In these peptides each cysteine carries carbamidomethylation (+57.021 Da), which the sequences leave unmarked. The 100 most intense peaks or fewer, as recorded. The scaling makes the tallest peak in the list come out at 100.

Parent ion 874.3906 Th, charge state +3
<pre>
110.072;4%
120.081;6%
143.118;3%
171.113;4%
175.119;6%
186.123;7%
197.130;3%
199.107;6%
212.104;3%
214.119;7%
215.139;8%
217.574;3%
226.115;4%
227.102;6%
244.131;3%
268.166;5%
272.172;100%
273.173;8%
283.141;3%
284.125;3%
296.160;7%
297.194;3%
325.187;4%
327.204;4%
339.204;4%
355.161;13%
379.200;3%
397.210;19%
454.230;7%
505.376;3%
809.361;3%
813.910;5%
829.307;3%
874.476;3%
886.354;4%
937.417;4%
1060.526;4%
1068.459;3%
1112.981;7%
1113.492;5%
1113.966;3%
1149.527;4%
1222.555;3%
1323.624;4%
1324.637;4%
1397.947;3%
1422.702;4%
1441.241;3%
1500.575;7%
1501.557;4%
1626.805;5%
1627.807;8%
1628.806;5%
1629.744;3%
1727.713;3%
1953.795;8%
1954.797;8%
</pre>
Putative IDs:
* [Gln->pyro-Glu]-QALTPEQVSFCATHMQQYMDPR, probability 90%
Chemical formula: C112H169N31O36S3; Theoretical neutral mass: 2620.1509 Da; Precursor mass error: -0.3 ppm; Share of listed intensity explained: 60%; Organism: Homo sapiens; Residues the ladder does not order: Q1-L3, P5-H14, Q17-D20
Peak assignments:
110.072,imm. H
120.081,imm. F
171.113,int. TP-28
175.119,y1
197.130,int. LT-18
199.107,int. TP
215.139,int. LT
227.102,int. PE
268.166,a3
272.172,y2
273.173,y2+i
296.160,b3
355.161,int. PEQ
379.200,b4-18
397.210,b4
454.230,int. PEQV
809.361,y6
937.417,y7
1068.459,y8
1112.981,y18(2+)
1113.492,y18(2+)+i

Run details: The sample was prepared from Homo sapiens. Experimental condition: material: hemodialysis membrane eluate; clinical group: end stage renal disease; treatment: hemodialysis; extract: chaotropic buffer elution; time: day 9; method: Orbitrap Exploris 480 with FAIMS. The digestion used trypsin. The fragmentation method was HCD.